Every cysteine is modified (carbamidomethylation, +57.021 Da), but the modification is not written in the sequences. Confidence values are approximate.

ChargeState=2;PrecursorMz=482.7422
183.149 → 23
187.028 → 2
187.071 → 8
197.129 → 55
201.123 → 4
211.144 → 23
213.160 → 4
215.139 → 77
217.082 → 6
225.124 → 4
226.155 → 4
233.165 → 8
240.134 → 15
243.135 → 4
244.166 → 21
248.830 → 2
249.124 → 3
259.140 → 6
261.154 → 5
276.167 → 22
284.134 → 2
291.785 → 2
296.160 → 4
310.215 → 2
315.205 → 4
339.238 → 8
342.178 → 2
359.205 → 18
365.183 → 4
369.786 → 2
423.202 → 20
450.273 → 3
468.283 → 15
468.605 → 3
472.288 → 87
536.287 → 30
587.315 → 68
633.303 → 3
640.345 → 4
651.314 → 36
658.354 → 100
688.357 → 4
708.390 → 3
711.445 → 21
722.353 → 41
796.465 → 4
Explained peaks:
276.167	y2
423.202	y3
536.287	y4
651.314	y5
722.353	y6
243.135	b2
259.140	y2-NH3
359.205	y3-CH4SO
472.288	y4-CH4SO
587.315	y5-CH4SO
633.303	y5-H2O
658.354	y6-CH4SO
225.124	b2-H2O
296.160	b3-H2O
215.139	a2
Best match: ELADLM[Oxidation]TR
P(correct): 0.99
PTMs: oxidation on M6 | Elemental formula: C39H69N11O15S | Mass error: +0.3 ppm | Cleavages seen: 5 of 7 | Species: Homo sapiens | Neutral mass: 963.470 Da

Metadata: The sample was taken from Homo sapiens. Sample conditions: strain: SupT1; material: Flag immunoprecipitate from cell lysate. Digestion was done with trypsin. Spectrometer: Q Exactive. Peaks come from MaxQuant's processed lists, in which most multiply charged fragments are given as 1+.